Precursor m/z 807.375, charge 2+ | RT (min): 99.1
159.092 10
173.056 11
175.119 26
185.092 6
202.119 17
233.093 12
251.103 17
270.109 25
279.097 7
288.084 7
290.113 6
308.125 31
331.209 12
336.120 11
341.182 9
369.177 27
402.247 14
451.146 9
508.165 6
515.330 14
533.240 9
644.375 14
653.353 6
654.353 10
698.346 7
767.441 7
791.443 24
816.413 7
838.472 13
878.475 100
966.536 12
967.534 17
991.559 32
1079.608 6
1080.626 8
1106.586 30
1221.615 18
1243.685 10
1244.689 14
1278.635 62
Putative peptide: GN[+0.9840]YGDDISFELAGVR
Conf.: 95%
Mods: deamidation on N2 | Chemical formula: C70H104N18O26 | Backbone bonds with an ion: 12 of 14 | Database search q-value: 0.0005 | Measured neutral mass: 1612.735 Da
Peak labels:
159.092 10 ?
173.056 11 b2
175.119 26 y1
185.092 6 ?
202.119 17 ?
233.093 12 ?
251.103 17 int. N[+0.9840]Y-28
270.109 25 ?
279.097 7 int. N[+0.9840]Y
288.084 7 int. GDD
290.113 6 ?
308.125 31 a3
331.209 12 y3
336.120 11 b3
341.182 9 ?
369.177 27 ?
402.247 14 y4
451.146 9 int. N[+0.9840]YGD
508.165 6 b5
515.330 14 y5
533.240 9 ?
644.375 14 y6
653.353 6 ?
654.353 10 ?
698.346 7 ?
767.441 7 ?
791.443 24 y7
816.413 7 ?
838.472 13 ?
878.475 100 y8
966.536 12 ?
967.534 17 ?
991.559 32 y9
1079.608 6 ?
1080.626 8 ?
1106.586 30 y10
1221.615 18 y11
1243.685 10 ?
1244.689 14 ?
1278.635 62 y12

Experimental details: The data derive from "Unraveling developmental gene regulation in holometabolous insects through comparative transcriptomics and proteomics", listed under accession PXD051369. Biological source: Bombyx mori. Sample details: material: whole animal; time: egg, freshly laid (white); stage: egg. Digestion enzyme: trypsin. Spectra were acquired by HCD fragmentation; the instrument was Orbitrap Exploris 480.